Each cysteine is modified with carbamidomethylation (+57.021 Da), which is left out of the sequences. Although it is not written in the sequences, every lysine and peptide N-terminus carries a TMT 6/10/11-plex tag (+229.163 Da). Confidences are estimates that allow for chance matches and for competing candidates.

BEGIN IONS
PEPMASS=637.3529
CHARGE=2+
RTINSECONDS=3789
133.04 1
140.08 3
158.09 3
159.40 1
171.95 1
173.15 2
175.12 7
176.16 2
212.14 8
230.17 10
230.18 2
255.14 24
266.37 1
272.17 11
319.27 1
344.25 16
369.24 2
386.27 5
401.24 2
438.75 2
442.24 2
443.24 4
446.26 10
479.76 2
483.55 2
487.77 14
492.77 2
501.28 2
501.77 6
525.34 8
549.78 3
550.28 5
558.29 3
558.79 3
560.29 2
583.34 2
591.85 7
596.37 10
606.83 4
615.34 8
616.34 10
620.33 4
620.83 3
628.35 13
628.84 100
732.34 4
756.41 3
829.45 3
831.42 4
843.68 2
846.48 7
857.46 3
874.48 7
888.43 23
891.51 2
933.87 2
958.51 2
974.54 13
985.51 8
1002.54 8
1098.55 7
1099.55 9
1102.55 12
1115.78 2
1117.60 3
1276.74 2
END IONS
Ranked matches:
1. RGVACTQPR	99%
Mass error: -0.9 ppm; Share of listed intensity explained: 61%; Protein match: ATP-dependent RNA helicase DHX15 (DHX15, O43143)
Assigned peaks:
y1 +R: 175.12
y2 +P: 272.17
y4 +TQ: 501.28
y6 +AC: 732.34
y7 +V: 831.42
y8 +G: 888.43
b1 +R: 386.27
b6: 874.48
b7 +Q: 1002.54
b7²⁺: 501.77
y1-NH3: 158.09
y2-NH3: 255.14
b3-NH3: 525.34
b4-NH3: 596.37
b5-NH3: 756.41
b6-NH3: 857.46
b7-NH3: 985.51
b7-H2O²⁺: 492.77
a6: 846.48
a7: 974.54
precursor-H2O²⁺: 628.35
precursor-NH3²⁺: 628.84
imm. C(cam): 133.04
tag ion: 230.17

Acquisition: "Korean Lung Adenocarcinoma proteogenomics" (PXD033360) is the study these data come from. The sample is from Homo sapiens. Recorded for this sample: material: lung tissue; clinical group: never-smoker lung adenocarcinoma without EGFR or ALK alteration; extract: tryptic peptides, high-pH reversed-phase fraction, global proteome; fraction: 7. Protein cleavage by trypsin. Instrument used: Q Exactive. Fragmentation used: HCD.